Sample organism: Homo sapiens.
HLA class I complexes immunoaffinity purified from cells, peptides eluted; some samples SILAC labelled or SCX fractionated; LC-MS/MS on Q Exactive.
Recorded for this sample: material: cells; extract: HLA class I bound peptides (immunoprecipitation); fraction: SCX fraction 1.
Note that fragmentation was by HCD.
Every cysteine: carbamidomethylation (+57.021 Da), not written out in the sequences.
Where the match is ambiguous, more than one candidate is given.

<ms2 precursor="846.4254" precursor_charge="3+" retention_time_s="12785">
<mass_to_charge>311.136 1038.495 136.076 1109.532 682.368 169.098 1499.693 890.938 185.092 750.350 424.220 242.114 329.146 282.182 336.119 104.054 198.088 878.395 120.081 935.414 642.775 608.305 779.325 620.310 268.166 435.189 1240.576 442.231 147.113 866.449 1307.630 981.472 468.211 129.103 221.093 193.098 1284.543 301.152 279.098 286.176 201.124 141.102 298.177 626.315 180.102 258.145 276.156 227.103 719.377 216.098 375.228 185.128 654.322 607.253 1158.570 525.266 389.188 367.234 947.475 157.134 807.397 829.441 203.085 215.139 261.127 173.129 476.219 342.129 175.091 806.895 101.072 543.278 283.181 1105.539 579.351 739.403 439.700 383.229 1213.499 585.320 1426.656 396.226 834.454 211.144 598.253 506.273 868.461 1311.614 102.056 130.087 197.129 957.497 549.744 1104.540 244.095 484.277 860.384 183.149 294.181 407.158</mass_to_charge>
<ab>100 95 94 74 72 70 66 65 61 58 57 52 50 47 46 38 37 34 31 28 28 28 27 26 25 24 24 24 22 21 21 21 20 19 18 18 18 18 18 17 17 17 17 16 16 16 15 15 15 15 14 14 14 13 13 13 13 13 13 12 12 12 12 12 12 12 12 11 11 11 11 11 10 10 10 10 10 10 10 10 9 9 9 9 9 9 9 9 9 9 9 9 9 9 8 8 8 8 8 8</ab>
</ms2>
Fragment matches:
- y1 +K, 147.113
- y2 +F, 294.181
- y5 +PGH, 585.320
- y6 +P, 682.368
- y7 +F, 829.441
- y9 +GA, 957.497
- y12 +GGS, 1158.570
- y15 +PED, 1499.693
- y15^2, 750.350
- y16^2 +L, 806.895
- y18^2 +PA, 890.938
- y19^2 +L, 947.475
- b2 +(ac)-AA, 185.092
- b3 +G, 242.114
- b4 +S, 329.146
- b5 +I, 442.231
- b6 +T, 543.278
- y1-H2O, 129.103
- y1-NH3, 130.087
- b4-H2O, 311.136
- b5-H2O, 424.220
- b6-H2O, 525.266
- b7-H2O, 626.315
- b8-H2O, 739.403
- a4, 301.152
- int. AGS-H2O, 198.088
- int. AGS, 216.098
- int. GSI, 258.145
- int. LPA, 282.182
- int. PED, 342.129
- int. TLPA, 383.229
- imm. E, 102.056
- imm. F, 120.081
- y16^2 iso1, 807.397
Possible identities:
- (ac)-AAGSITTLPALPEDGGSGAFPPGHFK | 99%
Calculated mass: 2536.2598 Da | Intensity explained: 43% | Bond coverage: 16 of 25 | From protein: Fibroblast growth factor 2 (FGF2, P09038) | Location: 135-160